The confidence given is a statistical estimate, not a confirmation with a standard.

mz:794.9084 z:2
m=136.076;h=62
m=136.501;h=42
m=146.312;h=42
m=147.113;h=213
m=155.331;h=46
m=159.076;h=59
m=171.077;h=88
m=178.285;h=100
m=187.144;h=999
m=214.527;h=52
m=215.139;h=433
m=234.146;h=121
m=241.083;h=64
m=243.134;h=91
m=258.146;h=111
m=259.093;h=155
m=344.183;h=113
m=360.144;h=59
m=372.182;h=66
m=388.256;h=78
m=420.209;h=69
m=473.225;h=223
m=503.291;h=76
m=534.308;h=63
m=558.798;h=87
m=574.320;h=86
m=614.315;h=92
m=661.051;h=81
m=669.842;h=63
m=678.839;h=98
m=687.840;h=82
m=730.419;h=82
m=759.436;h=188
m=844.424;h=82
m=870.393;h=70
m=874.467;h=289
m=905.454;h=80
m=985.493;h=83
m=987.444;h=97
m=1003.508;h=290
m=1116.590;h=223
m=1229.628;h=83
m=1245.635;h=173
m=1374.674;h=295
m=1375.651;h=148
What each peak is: y1 +K = 147.113 | y3 +LQ = 388.256 | y5 +AD = 574.320 | y7 +GK = 759.436 | y8 +D = 874.467 | y9 +E = 1003.508 | y10 +L = 1116.590 | y10^2+ = 558.798 | y11 +E = 1245.635 | y12 +E = 1374.674 | y12^2+ = 687.840 | b2 +TI = 215.139 | b3 +E = 344.183 | b4 +E = 473.225 | y2-NH3 = 258.146 | y9-H2O = 985.493 | y11-H2O^2+ = 614.315 | y12-H2O^2+ = 678.839 | a2 = 187.144 | internal EE-H2O = 241.083 | internal IE = 243.134 | internal EE = 259.093
Possible identities: {"TIEELEDGKADLQK": "near certain, 99%"}
PTMs: none; Error: +1.9 ppm; Backbone bonds with an ion: 9 of 13; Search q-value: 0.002; Observed mass: 1587.802 Da; Peptide ends: one end was not made by the enzyme; Order not shown by the fragments: T1-I2, G8-K9, A10-D11, L12-Q13

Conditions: Enzyme: trypsin. MS/MS acquired on Orbitrap Fusion Lumos.